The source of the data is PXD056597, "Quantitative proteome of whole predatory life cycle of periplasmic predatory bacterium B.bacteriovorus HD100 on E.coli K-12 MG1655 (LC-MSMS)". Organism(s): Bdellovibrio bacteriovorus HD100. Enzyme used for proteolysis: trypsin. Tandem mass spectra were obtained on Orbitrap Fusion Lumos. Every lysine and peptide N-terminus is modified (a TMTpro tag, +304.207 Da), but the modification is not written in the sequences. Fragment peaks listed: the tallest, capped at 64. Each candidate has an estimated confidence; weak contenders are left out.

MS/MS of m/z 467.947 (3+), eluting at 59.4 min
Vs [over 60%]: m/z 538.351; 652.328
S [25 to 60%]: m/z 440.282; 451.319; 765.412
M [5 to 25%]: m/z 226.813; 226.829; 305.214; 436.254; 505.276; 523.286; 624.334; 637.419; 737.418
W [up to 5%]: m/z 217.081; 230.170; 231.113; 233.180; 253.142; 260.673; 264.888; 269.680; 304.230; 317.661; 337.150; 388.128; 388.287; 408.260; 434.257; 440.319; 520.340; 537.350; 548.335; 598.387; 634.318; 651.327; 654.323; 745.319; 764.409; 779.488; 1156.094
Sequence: MSEIVSK
Assignment confidence: very high, 98%
PTMs: only the fixed ones
Elemental formula: C49[13C]14H110N10[15N]4O18S
Explained intensity: 80%
Bonds covered: 6 of 6
From protein: Threonine--tRNA ligase (thrS, Q6MML0)
Position in protein: 130-136
Taxon: Bdellovibrio bacteriovorus
Order not fixed by the main ion series: none
Peak labels: int(SE) (217.081) | y2-H2O^2 (260.673) | y2^2 (269.680) | cleaved tag (305.214) | a1 (408.260) | b1 (436.254) | y1 (451.319) | b2-H2O (505.276) | y2-H2O (520.340) | b2 (523.286) | y2 (538.351) | a3 (624.334) | b3-H2O (634.318) | y3 (637.419) | b3 (652.328) | a4 (737.418) | b4 (765.412)